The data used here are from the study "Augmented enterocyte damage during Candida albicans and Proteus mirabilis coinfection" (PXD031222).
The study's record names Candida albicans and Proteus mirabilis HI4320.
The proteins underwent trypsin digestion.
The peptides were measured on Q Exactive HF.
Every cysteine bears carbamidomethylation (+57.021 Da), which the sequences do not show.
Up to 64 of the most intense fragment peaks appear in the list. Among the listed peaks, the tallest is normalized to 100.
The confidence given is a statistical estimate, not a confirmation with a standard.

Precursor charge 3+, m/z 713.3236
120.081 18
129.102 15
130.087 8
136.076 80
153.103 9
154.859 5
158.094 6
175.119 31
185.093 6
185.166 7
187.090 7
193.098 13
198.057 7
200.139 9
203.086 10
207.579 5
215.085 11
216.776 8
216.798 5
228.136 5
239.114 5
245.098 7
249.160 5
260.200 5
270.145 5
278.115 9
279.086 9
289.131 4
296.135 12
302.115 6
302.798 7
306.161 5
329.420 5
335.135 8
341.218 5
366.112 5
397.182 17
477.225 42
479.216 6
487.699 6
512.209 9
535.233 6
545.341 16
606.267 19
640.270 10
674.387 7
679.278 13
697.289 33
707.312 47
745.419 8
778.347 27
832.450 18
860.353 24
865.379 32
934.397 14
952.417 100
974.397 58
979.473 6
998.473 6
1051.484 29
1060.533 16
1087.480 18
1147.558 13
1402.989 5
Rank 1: TGHTN(+0.98)GAGYNLVSSATEGNMR (firm, 98%)
PTMs: deamidation on N5
Formula: C86H136N28O34S
Monoisotopic mass: 2136.9494 Da
Share of listed intensity explained: 70%
Protein's organism: Proteus mirabilis
Peak labels:
- 175.119: y1
- 306.161: y2
- 477.225: y4
- 239.114: y4^2
- 606.267: y5
- 707.312: y6
- 778.347: y7
- 865.379: y8
- 952.417: y9
- 1051.484: y10
- 296.135: b3
- 397.182: b4
- 512.209: b5
- 640.270: b7
- 697.289: b8
- 860.353: b9
- 974.397: b10
- 487.699: b10^2
- 1087.480: b11
- 158.094: y1-NH3
- 289.131: y2-NH3
- 934.397: y9-H2O
- 679.278: b8-H2O
- 535.233: b11-H2O^2
- 200.139: int NL-CO
- 228.136: int NL
- 278.115: int YN
- 335.135: int GYN
- 136.076: Imm-Y